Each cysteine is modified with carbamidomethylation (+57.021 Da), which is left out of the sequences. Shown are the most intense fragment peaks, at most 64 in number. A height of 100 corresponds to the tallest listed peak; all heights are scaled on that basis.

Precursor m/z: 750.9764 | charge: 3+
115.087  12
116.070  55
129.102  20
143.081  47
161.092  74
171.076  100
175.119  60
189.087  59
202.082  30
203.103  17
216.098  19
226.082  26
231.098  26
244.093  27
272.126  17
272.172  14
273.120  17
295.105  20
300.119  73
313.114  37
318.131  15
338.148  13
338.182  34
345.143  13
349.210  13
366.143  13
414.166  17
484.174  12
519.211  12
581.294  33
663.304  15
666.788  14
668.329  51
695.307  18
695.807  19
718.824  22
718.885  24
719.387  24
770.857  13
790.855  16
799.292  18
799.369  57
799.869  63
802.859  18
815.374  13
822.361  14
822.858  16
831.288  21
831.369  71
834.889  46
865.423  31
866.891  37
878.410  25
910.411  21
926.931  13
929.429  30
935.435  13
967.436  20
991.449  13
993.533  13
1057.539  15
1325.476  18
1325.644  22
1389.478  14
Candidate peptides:
1) STENSAGSQGCDKNM(+15.99)SGWYR (0.90)
Modified residues: oxidation on M15
Chemical formula: C89H135N29O36S2
Precursor mass error: +0.3 ppm
Matched intensity: 31%
Protein match: Pancreatic secretory granule membrane major glycoprotein GP2 (GP2, P55259)
Position in protein: 75-94
Neutral mass: 2249.907 Da
Ion assignments:
175.119  y1
338.182  y2
581.294  y4
666.788  y10(2+)
189.087  b2
318.131  b3
519.211  b5
171.076  b2-H2O
300.119  b3-H2O
414.166  b4-H2O
161.092  a2
216.098  internal-SAG
273.120  internal-NSA
345.143  internal-TEN

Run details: This sample is of Homo sapiens origin. Experimental condition: clinical group: histologically normal; time: adult; material: pancreas; extract: SDS-PAGE gel protein fractionation; method: gel fractionation, LTQ Orbitrap Elite; fraction: 09. Digestion enzyme: trypsin. Fragmentation by HCD.